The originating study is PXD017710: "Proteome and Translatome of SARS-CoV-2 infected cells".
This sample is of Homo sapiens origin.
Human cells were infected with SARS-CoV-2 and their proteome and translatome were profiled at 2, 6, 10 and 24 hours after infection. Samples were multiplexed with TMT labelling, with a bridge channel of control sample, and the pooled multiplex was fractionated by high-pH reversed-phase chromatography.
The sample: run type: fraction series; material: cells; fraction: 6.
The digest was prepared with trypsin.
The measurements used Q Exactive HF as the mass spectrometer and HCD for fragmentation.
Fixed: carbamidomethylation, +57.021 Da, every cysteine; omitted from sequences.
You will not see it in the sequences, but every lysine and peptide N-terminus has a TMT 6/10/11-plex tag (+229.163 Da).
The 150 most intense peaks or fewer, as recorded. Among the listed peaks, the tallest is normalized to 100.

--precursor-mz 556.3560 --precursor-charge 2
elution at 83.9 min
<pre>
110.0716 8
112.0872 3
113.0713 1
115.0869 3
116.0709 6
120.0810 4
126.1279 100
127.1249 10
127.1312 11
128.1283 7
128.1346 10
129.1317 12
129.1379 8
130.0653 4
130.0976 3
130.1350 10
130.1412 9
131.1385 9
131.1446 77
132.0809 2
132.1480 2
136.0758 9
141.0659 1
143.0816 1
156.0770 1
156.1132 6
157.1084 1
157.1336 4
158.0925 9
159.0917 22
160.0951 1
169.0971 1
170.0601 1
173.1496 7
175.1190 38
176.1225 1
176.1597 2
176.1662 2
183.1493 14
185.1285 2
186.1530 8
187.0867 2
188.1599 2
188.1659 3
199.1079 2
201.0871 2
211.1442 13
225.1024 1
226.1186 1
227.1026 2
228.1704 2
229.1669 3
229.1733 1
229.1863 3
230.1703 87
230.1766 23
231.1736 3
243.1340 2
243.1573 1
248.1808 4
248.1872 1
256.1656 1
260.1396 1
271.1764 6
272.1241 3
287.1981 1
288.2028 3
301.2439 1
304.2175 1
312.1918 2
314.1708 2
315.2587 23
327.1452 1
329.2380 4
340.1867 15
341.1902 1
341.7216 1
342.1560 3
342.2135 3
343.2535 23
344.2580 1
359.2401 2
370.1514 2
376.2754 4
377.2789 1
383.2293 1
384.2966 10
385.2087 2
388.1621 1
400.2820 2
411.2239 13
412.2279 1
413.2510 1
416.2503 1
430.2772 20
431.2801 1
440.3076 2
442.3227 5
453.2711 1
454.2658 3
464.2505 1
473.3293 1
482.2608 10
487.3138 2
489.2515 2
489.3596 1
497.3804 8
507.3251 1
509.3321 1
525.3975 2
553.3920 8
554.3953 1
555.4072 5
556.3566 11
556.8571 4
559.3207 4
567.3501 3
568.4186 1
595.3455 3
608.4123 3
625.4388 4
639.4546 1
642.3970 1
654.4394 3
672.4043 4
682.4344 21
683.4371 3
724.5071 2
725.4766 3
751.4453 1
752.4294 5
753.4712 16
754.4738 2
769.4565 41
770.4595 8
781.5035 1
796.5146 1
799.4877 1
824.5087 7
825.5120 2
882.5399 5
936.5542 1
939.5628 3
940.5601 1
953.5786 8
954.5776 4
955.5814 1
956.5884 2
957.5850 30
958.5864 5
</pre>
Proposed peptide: LPLEAALR
Confidence in the match: almost certain, 99%
Mods: only the fixed ones; Chemical formula: C48[13C]4H91N12[15N]O13; Monoisotopic mass: 1110.6964 Da; Mass error: +1.0 ppm; Matched intensity: 68%; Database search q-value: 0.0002; Taxon: Homo sapiens; Order taken from the database: none
Fragment ions: 126.13 [reporter ion] | 230.17 [cleaved tag] | 131.14 [reporter ion] | 769.46 [y7+] | 175.12 [y1+] | 343.25 [b1+] | 315.26 [a1+] | 682.43 [b4+] | 430.28 [y4+] | 753.47 [b5+] | 340.19 [PLE internal] | 411.22 [PLEA internal] | 129.13 [reporter ion] | 127.13 [reporter ion] | 556.36 [p++] | 128.13 [reporter ion] | 127.12 [reporter ion] | 482.26 [PLEAA internal] | 130.14 [reporter ion] | 158.09 [y1-NH3+] | 130.14 [reporter ion] | 131.14 [reporter ion] | 129.14 [reporter ion] | 770.46 [y7+ isotope] | 553.39 [b3+] | 824.51 [b6+] | 128.13 [reporter ion] | 271.18 [y2-NH3+] | 752.43 [y7-NH3+] | 672.40 [y6+] | 556.86 [p++ isotope] | 559.32 [y5+] | 112.09 [R-NH3 immonium] | 595.35 [PLEAAL internal] | 231.17 [cleaved tag isotope] | 288.20 [y2+] | 683.44 [b4+ isotope] | 272.12 [EAA internal] | 342.21 [y3-NH3+] | 654.44 [a4+] | 725.48 [a5+] | 314.17 [LEA internal] | 359.24 [y3+] | 754.47 [b5+ isotope] | 440.31 [b2+] | 525.40 [a3+] | 132.15 [reporter ion isotope] | 825.51 [b6+ isotope] | 385.21 [LEAA internal] | 413.25 [y4-NH3+] | 341.19 [PLE internal isotope] | 796.51 [a6+] | 176.12 [y1+ isotope] | 344.26 [b1+ isotope] | 751.45 [y7-H2O+] | 256.17 [AAL internal] | 157.11 [y1-H2O+] | 412.23 [PLEA internal isotope] | 431.28 [y4+ isotope] | 554.40 [b3+ isotope]